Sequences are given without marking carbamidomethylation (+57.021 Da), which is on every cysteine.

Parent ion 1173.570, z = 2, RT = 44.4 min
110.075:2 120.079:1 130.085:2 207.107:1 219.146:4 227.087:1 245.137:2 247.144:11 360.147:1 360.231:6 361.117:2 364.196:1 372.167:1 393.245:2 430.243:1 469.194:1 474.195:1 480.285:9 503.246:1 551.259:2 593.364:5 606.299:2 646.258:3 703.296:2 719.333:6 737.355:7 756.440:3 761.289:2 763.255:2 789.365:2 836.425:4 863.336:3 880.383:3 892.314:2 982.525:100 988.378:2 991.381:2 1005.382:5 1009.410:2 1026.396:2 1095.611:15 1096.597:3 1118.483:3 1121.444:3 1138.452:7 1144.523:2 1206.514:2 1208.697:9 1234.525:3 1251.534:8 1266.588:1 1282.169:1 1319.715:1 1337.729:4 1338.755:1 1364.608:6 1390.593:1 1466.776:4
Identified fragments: y8 (982.525) | y9 (1095.611) | b2 (247.144) | y10 (1208.697) | y4 (480.285) | b10 (1251.534) | internal PEYLSF (737.355) | b9 (1138.452) | b11 (1364.608) | b3 (360.231) | y5 (593.364) | y11 (1337.729) | y12 (1466.776) | a2 (219.146) | y6 (756.440) | b9-NH3 (1121.444) | b7-NH3 (863.336) | b7 (880.383) | b10-NH3 (1234.525) | internal MDN (361.117) | y1-NH3 (130.085) | y3 (393.245) | b5 (606.299) | b8 (1009.410) | Imm-F (120.079) | internal IPEY (503.246) | y11-H2O (1319.715)
Top candidate: VFIMDNCEELIPEYLSFVK - 0.99
Modified residues: only the fixed ones
Elemental formula: C108H164N22O32S2
Intensity explained: 77%
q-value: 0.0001
Stretches of unproven order: V1-F2, M4-D5, N6-C7, P12-E13, F17-K19

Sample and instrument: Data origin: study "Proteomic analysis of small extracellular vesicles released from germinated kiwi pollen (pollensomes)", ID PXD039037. The sample originates from Actinidia chinensis. Sample conditions: material: extracellular vesicles from pollen; treatment: germinated pollen; medium: germination medium (10% sucrose, boric acid, calcium nitrate). Digestion enzyme: trypsin. Note that the instrument was TripleTOF 6600.